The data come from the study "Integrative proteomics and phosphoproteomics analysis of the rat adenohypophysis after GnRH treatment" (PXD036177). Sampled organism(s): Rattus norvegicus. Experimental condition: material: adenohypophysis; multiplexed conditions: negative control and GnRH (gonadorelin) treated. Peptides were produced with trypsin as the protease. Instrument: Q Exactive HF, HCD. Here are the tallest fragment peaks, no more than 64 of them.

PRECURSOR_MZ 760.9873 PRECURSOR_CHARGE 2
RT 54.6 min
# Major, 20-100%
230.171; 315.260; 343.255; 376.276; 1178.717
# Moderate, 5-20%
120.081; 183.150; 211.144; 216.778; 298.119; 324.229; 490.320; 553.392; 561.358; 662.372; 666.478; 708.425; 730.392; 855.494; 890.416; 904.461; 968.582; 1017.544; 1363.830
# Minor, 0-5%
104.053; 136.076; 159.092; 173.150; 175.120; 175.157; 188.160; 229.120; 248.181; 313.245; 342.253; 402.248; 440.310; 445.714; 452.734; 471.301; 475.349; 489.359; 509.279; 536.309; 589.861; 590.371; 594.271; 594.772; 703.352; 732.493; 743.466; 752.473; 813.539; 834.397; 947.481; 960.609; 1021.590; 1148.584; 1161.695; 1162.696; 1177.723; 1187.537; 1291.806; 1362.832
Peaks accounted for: 376.28 y1 +K(+229.16) | 490.32 y2 +N | 561.36 y3 +A | 708.43 y4 +F | 855.49 y5 +F | 968.58 y6 +L | 1178.72 y8 +PI | 589.86 y8++ | 343.26 b1 +(+229.16)-I | 440.31 b2 +P | 553.39 b3 +I | 666.48 b4 +L | 813.54 b5 +F | 960.61 b6 +F | 1161.70 y8-NH3 | 315.26 a1 | 752.47 p-NH3++ | 183.15 internal PI-CO | 211.14 internal PI | 324.23 internal PIL | 471.30 internal PILF | 120.08 immonium F | 230.17 whole tag | 1162.70 y8-NH3 iso1
Putative peptide: (+229.16)-IPILFFANK(+229.16)
Match confidence: 0.99
Alternatives: n/a
PTMs: a TMT 6/10/11-plex tag on the N-terminus and a TMT 6/10/11-plex tag on K9 | Calculated monoisotopic mass: 1519.9532 Da | Mass error: +4.5 ppm | Intensity explained: 73% | Bond coverage: 8 of 8 | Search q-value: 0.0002 | Protein: ADP-ribosylation factor-like protein 6 (Arl6, A0ABK0LT77) | Organism: Rattus norvegicus | Precursor neutral mass: 1519.960 Da